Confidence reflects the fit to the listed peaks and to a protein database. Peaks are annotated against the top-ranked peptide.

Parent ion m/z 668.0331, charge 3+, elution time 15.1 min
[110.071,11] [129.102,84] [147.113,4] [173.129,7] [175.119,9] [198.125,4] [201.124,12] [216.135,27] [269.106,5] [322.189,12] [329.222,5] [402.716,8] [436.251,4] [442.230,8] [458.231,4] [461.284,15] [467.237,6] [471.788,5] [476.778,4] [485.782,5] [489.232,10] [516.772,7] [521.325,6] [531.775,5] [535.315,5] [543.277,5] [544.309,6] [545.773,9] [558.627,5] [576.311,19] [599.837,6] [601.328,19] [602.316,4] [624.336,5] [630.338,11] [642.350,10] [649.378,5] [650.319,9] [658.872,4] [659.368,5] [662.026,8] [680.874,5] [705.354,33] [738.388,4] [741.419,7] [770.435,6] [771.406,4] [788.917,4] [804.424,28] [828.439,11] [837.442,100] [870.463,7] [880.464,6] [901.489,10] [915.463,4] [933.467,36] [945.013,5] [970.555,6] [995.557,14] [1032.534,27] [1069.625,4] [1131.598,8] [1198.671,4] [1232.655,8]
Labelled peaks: 175.12 -> y1 +R, 461.28 -> y4 +ASK, 576.31 -> y5 +D, 705.35 -> y6 +E, 804.42 -> y7 +V, 402.72 -> y7^2+, 933.47 -> y8 +E, 467.24 -> y8^2+, 1032.53 -> y9 +V, 516.77 -> y9^2+, 1131.60 -> y10 +V, 1232.66 -> y11 +T, 680.87 -> y12^2+ +K, 738.39 -> y13^2+ +D, 788.92 -> y14^2+ +T, 837.44 -> y15^2+ +P, 558.63 -> y15^3+, 901.49 -> y16^2+ +K, 601.33 -> y16^3+, 945.01 -> y17^2+ +S, 630.34 -> y17^3+, 201.12 -> b2 +LS, 329.22 -> b3 +K, 642.35 -> b6 +PTD, 770.44 -> b7 +K, 436.25 -> b8^2+ +T, 970.56 -> b9 +V, 485.78 -> b9^2+, 1069.63 -> b10 +V, 535.32 -> b10^2+, 1198.67 -> b11 +E, 599.84 -> b11^2+, 649.38 -> b12^2+ +V, 771.41 -> b14^2+ +ED, 915.46 -> y8-H2O, 458.23 -> y8-H2O^2+, 828.44 -> y15-H2O^2+, 624.34 -> b6-H2O, 476.78 -> b9-H2O^2+, 173.13 -> a2, 662.03 -> precursor-H2O^3+, 198.13 -> internal-SK-H2O, 216.14 -> internal-SK, 442.23 -> internal-KPTD, 543.28 -> internal-PTDKT
Shortlist:
1) LSKPTDKTVVEVEDASKR	0.99
Modifications: none | Elemental formula: C85H148N24O31 | Share of listed intensity explained: 72% | Backbone bonds with an ion: 15 of 17 | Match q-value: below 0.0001 | Measured neutral mass: 2001.077 Da | Stretches of unproven order: A15-K17

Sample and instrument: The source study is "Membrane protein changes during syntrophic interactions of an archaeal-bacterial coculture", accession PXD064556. Species in the dataset: Nitratidesulfovibrio vulgaris str. Hildenborough and Methanococcus maripaludis S2. Sample details: treatment: monoculture; material: whole cells; medium: CCMA medium, anaerobic, 37 °C; time: stationary phase. Enzymatic digestion was performed using trypsin. Instrument = Orbitrap Exploris 480; fragmentation = HCD.